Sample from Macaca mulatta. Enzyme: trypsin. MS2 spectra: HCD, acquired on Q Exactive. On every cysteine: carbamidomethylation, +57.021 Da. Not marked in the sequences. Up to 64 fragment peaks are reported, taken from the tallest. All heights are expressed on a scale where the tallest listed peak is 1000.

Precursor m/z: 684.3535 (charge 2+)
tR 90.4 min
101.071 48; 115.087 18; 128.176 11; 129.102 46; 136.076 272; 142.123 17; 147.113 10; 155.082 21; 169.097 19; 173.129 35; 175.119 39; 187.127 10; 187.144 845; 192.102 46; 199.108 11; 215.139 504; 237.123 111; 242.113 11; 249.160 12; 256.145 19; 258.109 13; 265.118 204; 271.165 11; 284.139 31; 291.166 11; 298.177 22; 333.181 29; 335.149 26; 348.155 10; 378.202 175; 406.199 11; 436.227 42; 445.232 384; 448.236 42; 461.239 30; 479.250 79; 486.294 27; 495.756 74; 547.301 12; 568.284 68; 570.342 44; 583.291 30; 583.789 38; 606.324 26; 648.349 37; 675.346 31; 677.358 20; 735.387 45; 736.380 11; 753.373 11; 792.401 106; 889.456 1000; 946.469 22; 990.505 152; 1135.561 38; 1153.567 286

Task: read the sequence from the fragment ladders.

A neutral mass of 1366.692 Da follows from the precursor at m/z 684.3535 with charge 2+.

Stepping through the y ions from the C-terminus, beginning from water plus a proton (19.018):
y1 175.119: +156.101 = R
y2 335.149: +160.030 = C(+57.02)
y3 448.236: +113.087 = L/I
y4 547.301: +99.065 = V
y5 648.349: +101.048 = T
y6 735.387: +87.038 = S
y7 792.401: +57.014 = G
y8 889.456: +97.055 = P
y9 990.505: +101.049 = T
y10 1153.567: +163.062 = Y
From the final y ion to the full peptide (MH+): 214.13 = a gap, perhaps L/I + T

b ladder (N-terminus first), start = proton (1.007):
b2 215.139: +214.132 = a gap, perhaps L/I + T
b3 378.202: +163.063 = Y
b4 479.250: +101.048 = T

So far the sequence reads <gap 214.132>YTPGSTVLCR, with masses in place of the unread parts. Leu and Ile weigh the same, so both are written L.

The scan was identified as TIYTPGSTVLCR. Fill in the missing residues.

214.132 = TI (calculated 214.132)
Calculated mass 1366.691 Da; observed 1366.692 Da.

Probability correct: 0.99
Fragment assignments:
| m/z | ion |
|---|---|
| 175.119 | y1 |
| 335.149 | y2 |
| 448.236 | y3 |
| 547.301 | y4 |
| 648.349 | y5 |
| 735.387 | y6 |
| 792.401 | y7 |
| 889.456 | y8 |
| 445.232 | y8 2+ |
| 990.505 | y9 |
| 495.756 | y9 2+ |
| 1153.567 | y10 |
| 215.139 | b2 |
| 378.202 | b3 |
| 479.250 | b4 |
| 436.227 | y8-H2O 2+ |
| 1135.561 | y10-H2O |
| 568.284 | y10-H2O 2+ |
| 461.239 | b4-H2O |
| 187.144 | a2 |
| 675.346 | precursor-H2O 2+ |
| 155.082 | int(PG) |
| 199.108 | int(TP) |
| 237.123 | int(YT-CO) |
| 242.113 | int(PGS) |
| 265.118 | int(YT) |
| 136.076 | Imm-Y |